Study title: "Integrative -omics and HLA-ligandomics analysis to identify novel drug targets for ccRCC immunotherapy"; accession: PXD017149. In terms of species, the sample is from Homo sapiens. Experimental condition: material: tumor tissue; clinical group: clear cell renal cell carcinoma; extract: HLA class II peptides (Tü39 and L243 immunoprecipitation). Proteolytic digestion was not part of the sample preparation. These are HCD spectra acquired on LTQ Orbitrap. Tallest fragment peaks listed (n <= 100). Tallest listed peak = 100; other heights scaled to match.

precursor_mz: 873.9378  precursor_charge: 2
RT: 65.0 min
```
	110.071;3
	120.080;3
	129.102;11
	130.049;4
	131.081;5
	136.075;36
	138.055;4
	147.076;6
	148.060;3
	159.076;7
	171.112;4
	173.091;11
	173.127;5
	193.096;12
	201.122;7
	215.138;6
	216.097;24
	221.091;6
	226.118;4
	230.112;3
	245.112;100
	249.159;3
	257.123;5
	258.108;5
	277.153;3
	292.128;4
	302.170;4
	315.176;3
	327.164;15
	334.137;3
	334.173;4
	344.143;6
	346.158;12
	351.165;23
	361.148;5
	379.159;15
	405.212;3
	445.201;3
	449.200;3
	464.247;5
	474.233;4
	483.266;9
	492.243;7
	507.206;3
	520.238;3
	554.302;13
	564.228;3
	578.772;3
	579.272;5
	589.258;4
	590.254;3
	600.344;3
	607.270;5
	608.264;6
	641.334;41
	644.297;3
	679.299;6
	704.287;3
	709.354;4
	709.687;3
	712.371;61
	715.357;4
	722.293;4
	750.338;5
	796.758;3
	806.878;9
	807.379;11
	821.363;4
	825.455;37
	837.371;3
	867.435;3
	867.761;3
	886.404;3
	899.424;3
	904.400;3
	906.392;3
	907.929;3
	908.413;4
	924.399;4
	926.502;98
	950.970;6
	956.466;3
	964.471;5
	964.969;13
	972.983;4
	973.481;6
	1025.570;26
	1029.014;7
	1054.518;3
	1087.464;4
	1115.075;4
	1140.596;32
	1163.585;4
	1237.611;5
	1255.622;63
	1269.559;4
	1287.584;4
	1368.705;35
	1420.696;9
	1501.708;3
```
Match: SAGYLDDVTLASARPGPG
Posterior probability: 99%
Mods: none; Cleavages seen: 15 of 17; From protein: Laminin subunit gamma-1 (LAMC1, P11047); Protein's organism: Homo sapiens; Residues the ladder does not order: S1-A2, P17-G18
Peak labels:
mz,ion
173.091,y2+
230.112,y3+
327.164,y4+
483.266,y5+
554.302,y6+
641.334,y7+
712.371,y8+
825.455,y9+
926.502,y10+
1025.570,y11+
1140.596,y12+
1255.622,y13+
1368.705,y14+
159.076,b2+
216.097,b3+
379.159,b4+
492.243,b5+
607.270,b6+
722.293,b7+
821.363,b8+
1420.696,b14+
1237.611,y13-H2O+
361.148,b4-H2O+
474.233,b5-H2O+
589.258,b6-H2O+
704.287,b7-H2O+
904.400,b9-H2O+
131.081,a2+
351.165,a4+
464.247,a5+
579.272,a6+
173.127,VT-CO internal
193.096,GY-CO internal
201.122,VT internal
215.138,TL internal
221.091,GY internal
249.159,YL-CO internal
277.153,YL internal
292.128,AGY internal
315.176,SAR internal
334.173,GYL internal
344.143,LDD internal
405.212,AGYL internal
449.200,GYLD internal
507.206,YLDD internal
136.075,imm. Y